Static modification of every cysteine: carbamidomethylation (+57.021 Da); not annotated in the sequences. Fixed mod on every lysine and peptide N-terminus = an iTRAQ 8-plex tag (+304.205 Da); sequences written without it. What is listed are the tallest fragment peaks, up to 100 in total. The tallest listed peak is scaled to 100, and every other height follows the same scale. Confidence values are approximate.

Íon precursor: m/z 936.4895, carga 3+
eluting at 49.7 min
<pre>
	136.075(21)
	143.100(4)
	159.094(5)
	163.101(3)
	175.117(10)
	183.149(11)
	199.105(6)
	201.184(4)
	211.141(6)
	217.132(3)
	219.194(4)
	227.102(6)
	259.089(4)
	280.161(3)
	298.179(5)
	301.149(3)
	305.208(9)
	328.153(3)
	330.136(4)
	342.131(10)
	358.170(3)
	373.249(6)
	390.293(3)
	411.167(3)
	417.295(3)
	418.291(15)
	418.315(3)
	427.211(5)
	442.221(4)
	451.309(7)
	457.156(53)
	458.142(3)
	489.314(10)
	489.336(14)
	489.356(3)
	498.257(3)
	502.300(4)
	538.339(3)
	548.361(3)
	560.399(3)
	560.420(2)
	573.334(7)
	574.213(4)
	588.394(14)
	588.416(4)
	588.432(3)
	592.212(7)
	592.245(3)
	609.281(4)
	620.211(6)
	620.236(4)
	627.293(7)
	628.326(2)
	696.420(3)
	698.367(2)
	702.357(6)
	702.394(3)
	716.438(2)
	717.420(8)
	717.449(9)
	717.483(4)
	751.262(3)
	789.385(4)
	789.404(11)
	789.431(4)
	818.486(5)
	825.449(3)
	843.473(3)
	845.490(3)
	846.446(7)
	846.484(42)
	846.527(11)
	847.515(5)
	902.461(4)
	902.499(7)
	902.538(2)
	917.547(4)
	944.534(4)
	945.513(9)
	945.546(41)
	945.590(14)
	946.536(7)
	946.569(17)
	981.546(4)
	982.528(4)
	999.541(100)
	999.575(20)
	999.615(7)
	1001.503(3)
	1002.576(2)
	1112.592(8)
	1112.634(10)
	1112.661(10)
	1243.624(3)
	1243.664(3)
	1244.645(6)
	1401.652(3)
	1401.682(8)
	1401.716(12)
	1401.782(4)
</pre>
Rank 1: LAVEEVPEDDYMLPLSEAEVVR, 99%
Modified residues: only the fixed ones; Formula: C117[13C]7H199N28[15N]O42S; Mass error: +7.6 ppm; Cleavages seen: 16 of 21; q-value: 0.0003; Precursor neutral mass: 2806.447 Da; Residues the ladder does not order: P7-D10, S16-E17
Fragment ions: y1 (175.117), y3 (373.249), y4 (502.300), y5 (573.334), y7 (789.404), y8 (902.499), y9 (999.541), y10 (1112.634), y11 (1243.664), b1 (418.291), b2 (489.336), b3 (588.394), b4 (717.449), b5 (846.484), b6 (945.546), b10 (1401.716), y9-H2O (981.546), y9-NH3 (982.528), a1 (390.293), a3 (560.399), a5 (818.486), LP-CO internal (183.149), PE-CO internal (199.105), LP internal (211.141), PE internal (227.102), EE internal (259.089), PEDD internal (457.156), PLSEA internal (498.257), PLSEAE internal (627.293), PEDDYM internal (751.262), imm(Y) (136.075), tag ion (305.208)

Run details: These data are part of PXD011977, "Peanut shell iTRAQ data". The origin of the sample is Arachis hypogaea. The sample: run type: fraction series; material: shell; extract: high-pH reversed-phase peptide fraction; itraq channels: mixed treatment conditions. The proteins had been digested by trypsin. For these measurements the instrument was TripleTOF 5600.